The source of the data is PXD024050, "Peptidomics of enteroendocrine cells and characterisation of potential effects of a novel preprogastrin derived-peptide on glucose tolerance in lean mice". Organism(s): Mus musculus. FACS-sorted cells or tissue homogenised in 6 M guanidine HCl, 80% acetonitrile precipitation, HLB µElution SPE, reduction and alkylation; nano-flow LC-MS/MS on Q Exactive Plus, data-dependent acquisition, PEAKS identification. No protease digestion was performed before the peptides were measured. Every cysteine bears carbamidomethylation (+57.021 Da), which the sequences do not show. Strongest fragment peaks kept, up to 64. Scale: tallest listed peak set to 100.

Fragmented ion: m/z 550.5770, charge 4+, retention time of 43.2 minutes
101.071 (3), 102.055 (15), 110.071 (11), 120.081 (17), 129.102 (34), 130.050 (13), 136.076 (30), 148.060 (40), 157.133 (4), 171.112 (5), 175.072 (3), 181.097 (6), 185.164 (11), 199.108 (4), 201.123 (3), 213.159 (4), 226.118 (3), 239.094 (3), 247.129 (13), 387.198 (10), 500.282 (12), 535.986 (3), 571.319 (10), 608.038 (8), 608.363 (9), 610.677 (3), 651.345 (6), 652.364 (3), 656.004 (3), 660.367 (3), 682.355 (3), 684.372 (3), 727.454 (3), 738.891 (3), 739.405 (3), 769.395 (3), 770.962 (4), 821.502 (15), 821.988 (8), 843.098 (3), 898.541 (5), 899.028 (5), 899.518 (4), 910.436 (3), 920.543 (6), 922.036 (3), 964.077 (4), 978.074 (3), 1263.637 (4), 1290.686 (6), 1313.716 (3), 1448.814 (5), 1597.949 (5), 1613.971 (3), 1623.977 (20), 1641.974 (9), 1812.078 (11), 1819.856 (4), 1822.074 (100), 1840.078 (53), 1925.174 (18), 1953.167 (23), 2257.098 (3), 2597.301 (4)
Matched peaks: 148.060 is y1; 247.129 is y2; 727.454 is b12^2; 770.962 is b13^2; 1641.974 is b14; 1840.078 is b16; 920.543 is b16^2; 1953.167 is b17; 130.050 is y1-18; 1623.977 is b14-18; 1822.074 is b16-18; 1812.078 is a16; 1925.174 is a17; 171.112 is internal TP-28; 181.097 is internal TP-18; 185.164 is internal IV-28; 199.108 is internal TP; 213.159 is internal IV; 226.118 is internal PQ; 101.071 is imm. Q; 102.055 is imm. E; 136.076 is imm. Y
Call: LIVRYTRKVPQVSTPTLVE
Conf.: high
Next best: none in contention
Modified residues: none; Theoretical neutral mass: 2198.2787 Da; Precursor error: +0.1 ppm; Backbone bonds with an ion: 6 of 18; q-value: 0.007; Protein: Albumin (ALB, P02769); Taxon: Bos taurus